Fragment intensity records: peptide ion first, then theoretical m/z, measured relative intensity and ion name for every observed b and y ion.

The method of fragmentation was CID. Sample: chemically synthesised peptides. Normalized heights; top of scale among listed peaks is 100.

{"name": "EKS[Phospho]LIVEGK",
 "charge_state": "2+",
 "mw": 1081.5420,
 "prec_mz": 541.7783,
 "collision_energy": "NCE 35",
 "data": [[204.134, 59, "y2"], [216.626, 5, "y4^2"], [258.145, 16, "b2"], [269.617, 4, "b4^2"], [273.168, 3, "y5^2"], [326.159, 5, "b5^2"], [333.177, 50, "y3"], [375.694, 4, "b6^2"], [413.210, 16, "y7^2"], [425.143, 11, "b3"], [432.245, 100, "y4"], [440.215, 16, "b7^2"], [468.726, 21, "b8^2"], [477.257, 25, "y8^2"], [545.329, 10, "y5"], [651.311, 14, "b5"], [658.413, 18, "y6"], [750.380, 7, "b6"], [825.412, 25, "y7"], [879.422, 14, "b7"], [936.444, 10, "b8"], [953.507, 3, "y8"]]}

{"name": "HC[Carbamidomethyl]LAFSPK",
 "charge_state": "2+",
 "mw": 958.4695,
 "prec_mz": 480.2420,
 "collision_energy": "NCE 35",
 "data": [[147.113, 3, "y1"], [241.613, 1, "b4^2"], [244.166, 35, "y2"], [298.097, 58, "b2"], [315.147, 2, "b5^2"], [331.198, 14, "y3"], [331.697, 2, "y6^2"], [407.189, 2, "b7^2"], [411.181, 8, "b3"], [411.713, 8, "y7^2"], [549.303, 23, "y5"], [629.286, 17, "b5"], [662.387, 96, "y6"], [716.318, 40, "b6"], [813.371, 3, "b7"], [822.418, 100, "y7"]]}

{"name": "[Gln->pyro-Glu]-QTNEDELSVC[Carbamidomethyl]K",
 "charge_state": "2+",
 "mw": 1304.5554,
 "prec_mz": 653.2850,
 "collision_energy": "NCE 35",
 "data": [[307.143, 33, "y2"], [327.130, 4, "b3"], [368.189, 3, "y6^2"], [406.212, 22, "y3"], [425.702, 1, "y7^2"], [456.173, 18, "b4"], [490.224, 2, "y8^2"], [493.244, 100, "y4"], [547.245, 15, "y9^2"], [571.199, 16, "b5"], [597.769, 2, "y10^2"], [606.328, 31, "y5"], [700.242, 35, "b6"], [735.371, 11, "y6"], [813.326, 67, "b7"], [850.398, 28, "y7"], [900.358, 16, "b8"], [979.440, 4, "y8"], [999.427, 6, "b9"], [1159.457, 21, "b10"]]}

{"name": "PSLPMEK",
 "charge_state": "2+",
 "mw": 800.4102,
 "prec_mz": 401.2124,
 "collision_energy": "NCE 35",
 "data": [[147.113, 13, "y1"], [185.092, 33, "b2"], [252.628, 8, "y4^2"], [276.155, 6, "y2"], [298.176, 16, "b3"], [309.170, 2, "y5^2"], [352.686, 3, "y6^2"], [395.229, 21, "b4"], [407.196, 2, "y3"], [504.249, 100, "y4"], [526.269, 5, "b5"], [617.333, 71, "y5"], [655.312, 15, "b6"], [704.365, 78, "y6"]]}

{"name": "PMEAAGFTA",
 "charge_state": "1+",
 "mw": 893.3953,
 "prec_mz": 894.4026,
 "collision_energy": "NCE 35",
 "data": [[358.143, 15, "b3"], [429.180, 20, "b4"], [466.230, 3, "y5"], [500.217, 18, "b5"], [537.267, 7, "y6"], [557.239, 14, "b6"], [666.309, 10, "y7"], [704.307, 100, "b7"], [797.350, 3, "y8"], [805.355, 55, "b8"]]}

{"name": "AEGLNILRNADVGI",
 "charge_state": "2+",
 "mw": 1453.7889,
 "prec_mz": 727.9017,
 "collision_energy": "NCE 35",
 "data": [[258.108, 2, "b3"], [288.192, 7, "y3"], [371.193, 4, "b4"], [372.704, 1, "y7^2"], [403.219, 4, "y4"], [429.246, 2, "y8^2"], [474.256, 3, "y5"], [485.235, 4, "b5"], [485.788, 2, "y9^2"], [491.277, 2, "b9^2"], [526.796, 8, "b10^2"], [542.809, 2, "y10^2"], [584.309, 80, "b11^2"], [588.299, 5, "y6"], [598.320, 20, "b6"], [599.351, 10, "y11^2"], [627.862, 11, "y12^2"], [633.844, 100, "b12^2"], [662.354, 22, "b13^2"], [692.383, 9, "y13^2"], [711.404, 11, "b7"], [744.400, 15, "y7"], [857.484, 17, "y8"], [867.505, 12, "b8"], [970.568, 6, "y9"], [981.548, 5, "b9"], [1052.585, 16, "b10"], [1084.611, 6, "y10"], [1167.612, 30, "b11"], [1254.716, 2, "y12"], [1266.680, 3, "b12"]]}

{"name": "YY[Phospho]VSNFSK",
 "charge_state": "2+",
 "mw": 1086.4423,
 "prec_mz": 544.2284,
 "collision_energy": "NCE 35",
 "data": [[234.145, 5, "y2"], [381.213, 7, "y3"], [407.100, 74, "b2"], [495.256, 10, "y4"], [506.169, 20, "b3"], [582.288, 36, "y5"], [593.201, 4, "b4"], [681.357, 100, "y6"], [707.244, 3, "b5"], [854.312, 5, "b6"], [924.386, 17, "y7"], [941.344, 3, "b7"]]}

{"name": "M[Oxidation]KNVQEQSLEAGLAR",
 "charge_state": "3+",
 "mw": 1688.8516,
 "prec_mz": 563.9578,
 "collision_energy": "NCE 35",
 "data": [[175.119, 3, "y1"], [246.156, 15, "y2"], [276.138, 4, "b2"], [308.674, 1, "y6^2"], [309.157, 5, "b5^2"], [359.240, 16, "y3"], [365.216, 9, "y7^2"], [373.679, 7, "b6^2"], [390.181, 2, "b3"], [408.732, 5, "y8^2"], [416.262, 87, "y4"], [437.708, 32, "b7^2"], [472.762, 30, "y9^2"], [481.224, 42, "b8^2"], [487.299, 70, "y5"], [489.249, 9, "b4"], [537.283, 9, "y10^2"], [537.766, 36, "b9^2"], [601.312, 8, "y11^2"], [602.287, 74, "b10^2"], [616.341, 99, "y6"], [617.308, 49, "b5"], [637.806, 100, "b11^2"], [650.846, 2, "y12^2"], [666.317, 22, "b12^2"], [707.868, 7, "y13^2"], [722.859, 23, "b13^2"], [729.425, 32, "y7"], [746.350, 10, "b6"], [758.377, 12, "b14^2"], [771.915, 3, "y14^2"], [816.457, 30, "y8"], [874.409, 6, "b7"], [944.516, 5, "y9"], [961.441, 5, "b8"], [1073.559, 2, "y10"], [1074.525, 3, "b9"]]}

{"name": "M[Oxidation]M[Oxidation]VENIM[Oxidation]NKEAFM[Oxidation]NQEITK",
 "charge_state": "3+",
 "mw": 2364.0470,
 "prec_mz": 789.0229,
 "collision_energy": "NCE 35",
 "data": [[248.160, 3, "y2"], [295.078, 10, "b2"], [361.245, 5, "y3"], [394.146, 8, "b3"], [490.287, 5, "y4"], [513.750, 8, "y8^2"], [523.189, 6, "b4"], [549.268, 2, "y9^2"], [570.248, 2, "b9^2"], [618.346, 5, "y5"], [634.770, 13, "b10^2"], [637.232, 5, "b5"], [670.288, 15, "b11^2"], [677.837, 8, "y11^2"], [732.389, 19, "y6"], [734.859, 23, "y12^2"], [743.822, 6, "b12^2"], [750.316, 13, "b6"], [808.376, 24, "y13^2"], [817.340, 5, "b13^2"], [864.918, 16, "y14^2"], [874.362, 3, "b14^2"], [879.424, 16, "y7"], [897.352, 5, "b7"], [921.940, 39, "y15^2"], [938.391, 3, "b15^2"], [986.461, 100, "y16^2"], [1002.912, 10, "b16^2"], [1011.394, 3, "b8"], [1026.492, 26, "y8"], [1035.995, 100, "y17^2"], [1059.454, 11, "b17^2"], [1097.530, 15, "y9"], [1109.978, 11, "b18^2"], [1226.572, 10, "y10"], [1339.569, 3, "b11"]]}